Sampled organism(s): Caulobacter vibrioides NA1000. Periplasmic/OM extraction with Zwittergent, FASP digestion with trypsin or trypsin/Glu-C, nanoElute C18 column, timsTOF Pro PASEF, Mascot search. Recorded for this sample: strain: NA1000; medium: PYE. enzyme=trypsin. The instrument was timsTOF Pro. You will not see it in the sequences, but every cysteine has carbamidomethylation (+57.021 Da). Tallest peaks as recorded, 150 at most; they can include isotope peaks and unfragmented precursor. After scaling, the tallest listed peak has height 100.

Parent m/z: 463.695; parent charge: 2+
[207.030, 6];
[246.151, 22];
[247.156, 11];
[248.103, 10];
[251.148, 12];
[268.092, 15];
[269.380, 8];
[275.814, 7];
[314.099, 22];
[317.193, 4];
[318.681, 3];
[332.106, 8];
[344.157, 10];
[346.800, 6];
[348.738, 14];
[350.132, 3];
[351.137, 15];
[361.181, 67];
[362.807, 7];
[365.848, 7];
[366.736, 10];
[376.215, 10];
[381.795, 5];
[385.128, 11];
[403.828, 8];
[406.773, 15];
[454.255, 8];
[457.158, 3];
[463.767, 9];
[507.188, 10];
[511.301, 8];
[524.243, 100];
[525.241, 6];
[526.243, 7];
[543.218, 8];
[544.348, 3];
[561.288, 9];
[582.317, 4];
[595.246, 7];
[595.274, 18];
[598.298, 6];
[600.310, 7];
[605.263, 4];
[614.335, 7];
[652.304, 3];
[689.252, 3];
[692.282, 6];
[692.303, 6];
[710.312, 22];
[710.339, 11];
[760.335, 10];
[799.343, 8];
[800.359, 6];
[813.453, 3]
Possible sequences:
1) ESDAYDAR: very high
Formula: C37H55N11O17 | Explained intensity: 47% | Bonds covered: 5 of 7 | Source protein: Lipoprotein (CCNA_01344, A0A0H3C7V0) | Residues: 158-165 | Stretches of unproven order: E1-S2, A7-R8
Identified fragments: [(246.151, "y2"), (314.099, "b3-H2O"), (332.106, "b3"), (344.157, "y3-NH3"), (350.132, "DAY internal"), (361.181, "y3"), (385.128, "b4-H2O"), (524.243, "y4"), (595.274, "y5"), (692.303, "y6-H2O"), (710.312, "y6")]